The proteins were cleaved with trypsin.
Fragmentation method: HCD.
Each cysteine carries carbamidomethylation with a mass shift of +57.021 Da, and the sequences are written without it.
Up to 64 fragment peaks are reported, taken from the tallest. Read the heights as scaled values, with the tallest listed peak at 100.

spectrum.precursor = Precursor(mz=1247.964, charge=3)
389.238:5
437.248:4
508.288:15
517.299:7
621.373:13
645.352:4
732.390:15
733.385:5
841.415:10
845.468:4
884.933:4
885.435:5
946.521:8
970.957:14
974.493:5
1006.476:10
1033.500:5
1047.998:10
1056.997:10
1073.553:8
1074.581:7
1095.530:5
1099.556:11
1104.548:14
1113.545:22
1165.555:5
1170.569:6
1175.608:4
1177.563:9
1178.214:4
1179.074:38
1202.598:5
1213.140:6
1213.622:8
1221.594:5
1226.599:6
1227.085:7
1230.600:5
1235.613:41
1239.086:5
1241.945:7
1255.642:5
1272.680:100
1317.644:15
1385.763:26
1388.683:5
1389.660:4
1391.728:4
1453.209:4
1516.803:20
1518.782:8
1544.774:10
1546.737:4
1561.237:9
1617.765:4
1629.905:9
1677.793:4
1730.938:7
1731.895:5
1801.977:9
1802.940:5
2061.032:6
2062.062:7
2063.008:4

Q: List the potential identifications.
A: VISHAISEHVEDAGVHSGDATLMLPTQTISQGAIEK
Match confidence: 0.99

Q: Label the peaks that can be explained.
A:
389.238,y3
437.248,b4
508.288,b5
517.299,y5
621.373,b6
645.352,y6
732.390,y7
841.415,b16++
845.468,y8
884.933,b17++
885.435,b17++ 13C
946.521,y9
970.957,b19++
974.493,b9
1006.476,b20++
1047.998,b21-H2O++
1056.997,b21++
1074.581,y10
1099.556,y21++
1104.548,b22-H2O++
1113.545,b22++
1175.608,y11
1179.074,b23++
1202.598,b11
1213.140,y24++
1226.599,b24-H2O++
1235.613,b24++
1241.945,prec-H2O+++
1255.642,y12-NH3
1272.680,y12
1317.644,b12
1385.763,y13
1388.683,b13
1389.660,b27-H2O++
1453.209,y28++
1516.803,y14
1544.774,b15
1561.237,y30++
1629.905,y15
1730.938,y16
1801.977,y17
2061.032,y20